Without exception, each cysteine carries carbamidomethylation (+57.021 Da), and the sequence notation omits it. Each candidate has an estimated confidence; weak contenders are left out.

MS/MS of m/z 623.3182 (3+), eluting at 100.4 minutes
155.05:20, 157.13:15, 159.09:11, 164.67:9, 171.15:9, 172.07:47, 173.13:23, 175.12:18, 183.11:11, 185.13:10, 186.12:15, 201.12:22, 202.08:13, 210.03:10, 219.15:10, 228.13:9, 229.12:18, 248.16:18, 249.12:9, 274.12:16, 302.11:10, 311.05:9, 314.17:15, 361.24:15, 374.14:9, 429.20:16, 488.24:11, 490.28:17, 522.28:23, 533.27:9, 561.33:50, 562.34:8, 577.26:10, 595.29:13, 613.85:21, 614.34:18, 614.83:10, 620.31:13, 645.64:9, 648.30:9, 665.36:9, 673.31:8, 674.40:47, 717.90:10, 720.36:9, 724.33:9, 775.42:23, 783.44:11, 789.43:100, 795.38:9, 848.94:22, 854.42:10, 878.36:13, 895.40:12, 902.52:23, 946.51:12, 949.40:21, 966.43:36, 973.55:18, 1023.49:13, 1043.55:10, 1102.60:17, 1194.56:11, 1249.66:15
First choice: GNFDGKFEALDLAELTK
Conf.: 99%
Mods: none; Chemical formula: C84H130N20O28; Theoretical neutral mass: 1866.9363 Da; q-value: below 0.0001; Neutral mass: 1866.933 Da
Matched peaks: y2 = 248.16; y3 = 361.24; y4 = 490.28; y5 = 561.33; y6 = 674.40; y7 = 789.43; y8 = 902.52; y9 = 973.55; y10 = 1102.60; y11 = 1249.66; y13++ = 717.90; y14++ = 775.42; y15++ = 848.94; b2 = 172.07; b8 = 895.40; b9 = 966.43; b11 = 1194.56; b2-NH3 = 155.05; b3-NH3 = 302.11; b8-NH3 = 878.36; b9-NH3 = 949.40; internal AL-CO = 157.13; internal AL = 185.13; internal GK = 186.12; internal LD-CO = 201.12; internal LD = 229.12; internal EAL = 314.17; internal EALD = 429.20

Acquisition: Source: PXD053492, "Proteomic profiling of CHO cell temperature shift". Derived from Cricetulus griseus. Sample conditions: strain: CHO-K1 (monoclonal antibody producing); material: cells; medium: SFM-II; treatment: 37 °C (no shift). Digestion enzyme: trypsin. Data were collected with HCD fragmentation on Orbitrap Eclipse.